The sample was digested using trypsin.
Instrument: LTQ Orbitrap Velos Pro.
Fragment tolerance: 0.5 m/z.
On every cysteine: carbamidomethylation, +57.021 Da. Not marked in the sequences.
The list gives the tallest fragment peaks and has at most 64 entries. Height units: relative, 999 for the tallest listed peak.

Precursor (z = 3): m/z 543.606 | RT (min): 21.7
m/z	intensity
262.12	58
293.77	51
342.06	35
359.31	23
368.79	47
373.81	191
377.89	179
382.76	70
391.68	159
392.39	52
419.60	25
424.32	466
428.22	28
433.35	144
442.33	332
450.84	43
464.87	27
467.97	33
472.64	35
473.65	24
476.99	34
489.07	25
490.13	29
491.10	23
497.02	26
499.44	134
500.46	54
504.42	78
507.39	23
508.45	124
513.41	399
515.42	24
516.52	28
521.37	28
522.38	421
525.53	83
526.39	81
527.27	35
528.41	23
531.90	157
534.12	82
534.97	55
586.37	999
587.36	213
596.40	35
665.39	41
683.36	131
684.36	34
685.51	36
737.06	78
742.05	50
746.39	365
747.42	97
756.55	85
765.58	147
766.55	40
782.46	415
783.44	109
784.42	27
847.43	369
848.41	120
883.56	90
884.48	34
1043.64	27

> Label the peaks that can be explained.
586.37,y5
746.39,y6
373.81,y6^2+
847.43,y7
424.32,y7^2+
737.06,y13^2+
765.58,y14^2+
596.40,b6
683.36,b7
782.46,b8
391.68,b8^2+
883.56,b9
442.33,b9^2+
1043.64,b10
522.38,b10^2+
685.51,b13^2+
742.05,b14^2+
508.45,y9-H2O^2+
756.55,y14-H2O^2+
665.39,b7-H2O
433.35,b9-H2O^2+
513.41,b10-H2O^2+
587.36,y5 isotope
684.36,b7 isotope
747.42,y6 isotope
783.44,b8 isotope
848.41,y7 isotope
884.48,b9 isotope

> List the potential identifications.
#1 VGARPDSVTCPDNLK, 0.99

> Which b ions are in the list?
b6, b7, b8, b9, b10, b13 and b14.